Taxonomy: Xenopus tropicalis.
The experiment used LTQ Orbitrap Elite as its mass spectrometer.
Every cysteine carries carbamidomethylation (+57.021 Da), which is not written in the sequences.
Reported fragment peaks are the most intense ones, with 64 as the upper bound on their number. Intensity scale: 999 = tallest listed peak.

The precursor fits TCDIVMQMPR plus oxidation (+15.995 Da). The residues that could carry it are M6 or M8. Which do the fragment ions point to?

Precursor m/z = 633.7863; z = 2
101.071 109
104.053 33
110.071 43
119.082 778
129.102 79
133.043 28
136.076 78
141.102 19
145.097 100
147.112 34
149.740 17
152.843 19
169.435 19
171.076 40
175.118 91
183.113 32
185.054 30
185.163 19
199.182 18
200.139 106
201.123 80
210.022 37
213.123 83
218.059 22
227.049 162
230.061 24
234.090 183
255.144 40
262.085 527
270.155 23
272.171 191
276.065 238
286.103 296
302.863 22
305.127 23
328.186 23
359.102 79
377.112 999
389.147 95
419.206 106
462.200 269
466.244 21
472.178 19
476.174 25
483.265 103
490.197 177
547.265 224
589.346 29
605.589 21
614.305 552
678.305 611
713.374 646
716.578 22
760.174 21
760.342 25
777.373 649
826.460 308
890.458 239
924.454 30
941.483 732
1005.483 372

Site assignment: M8 (TCDIVMQM(+15.99)PR). The fragment evidence, y3 at 419.206 and y4 at 547.265, agrees with M8 but not with M6.

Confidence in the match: 0.99
Assigned peaks:
377.112 b3
941.483 y8-CH4SO
777.373 y6
713.374 y6-CH4SO
678.305 y5
614.305 y5-CH4SO
262.085 b2
1005.483 y8
826.460 y7-CH4SO
462.200 a4
890.458 y7
276.065 CD internal
547.265 y4
272.171 y2
234.090 a2
490.197 b4
101.071 imm. Q
419.206 y3
483.265 y4-CH4SO
389.147 CDI internal
175.118 y1
359.102 b3-H2O
255.144 y2-NH3
104.053 imm. M
133.043 imm. C(cam)
760.342 y6-NH3
328.186 DIV internal